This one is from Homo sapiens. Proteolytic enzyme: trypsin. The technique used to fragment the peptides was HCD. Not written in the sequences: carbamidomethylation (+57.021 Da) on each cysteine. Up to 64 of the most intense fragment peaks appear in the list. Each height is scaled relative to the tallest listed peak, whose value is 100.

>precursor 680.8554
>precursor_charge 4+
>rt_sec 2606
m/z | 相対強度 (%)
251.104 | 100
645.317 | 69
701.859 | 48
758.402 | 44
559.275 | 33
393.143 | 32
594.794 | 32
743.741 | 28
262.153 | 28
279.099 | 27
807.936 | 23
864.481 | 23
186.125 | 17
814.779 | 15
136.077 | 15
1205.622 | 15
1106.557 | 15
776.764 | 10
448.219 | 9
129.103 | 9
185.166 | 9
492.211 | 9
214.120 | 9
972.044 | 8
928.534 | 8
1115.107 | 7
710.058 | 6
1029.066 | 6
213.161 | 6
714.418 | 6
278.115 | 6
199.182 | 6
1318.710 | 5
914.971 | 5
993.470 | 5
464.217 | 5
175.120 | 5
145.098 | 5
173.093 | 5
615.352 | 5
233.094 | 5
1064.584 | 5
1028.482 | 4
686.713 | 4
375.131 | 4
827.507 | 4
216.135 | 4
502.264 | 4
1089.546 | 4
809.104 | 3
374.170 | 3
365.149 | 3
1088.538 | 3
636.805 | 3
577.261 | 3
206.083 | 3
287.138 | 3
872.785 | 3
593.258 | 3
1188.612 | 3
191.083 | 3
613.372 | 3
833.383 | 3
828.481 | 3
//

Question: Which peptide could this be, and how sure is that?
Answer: DYNVTANSKLVIITAGARQQEGESR (confidence 0.99)

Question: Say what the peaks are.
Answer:
a2	251.104
y12++	645.317
y13++	701.859
y14++	758.402
y10++	559.275
b3	393.143
y11++	594.794
y21+++	743.741
y2	262.153
b2	279.099
y15++	807.936
y16++	864.481
internal-NV-CO	186.125
y23+++	814.779
Y immonium	136.077
b11	1205.622
b10	1106.557
y22+++	776.764
y4	448.219
internal-LV-CO	185.166
b4	492.211
internal-NV	214.120
y18++	972.044
y17++	928.534
y21++	1115.107
y20+++	710.058
y19++	1029.066
internal-LV	213.161
internal-YN	278.115
b12	1318.710
b9	993.470
a4	464.217
y1	175.120
internal-TA-CO	145.098
internal-TA	173.093
y20++	1064.584
b3-H2O	375.131
internal-SK	216.135
b10-H2O 13C	1089.546
y3-NH3	374.170
a3	365.149
b10-H2O	1088.538
y12-NH3++	636.805
y5	577.261
internal-TAN	287.138
b5	593.258
y7	833.383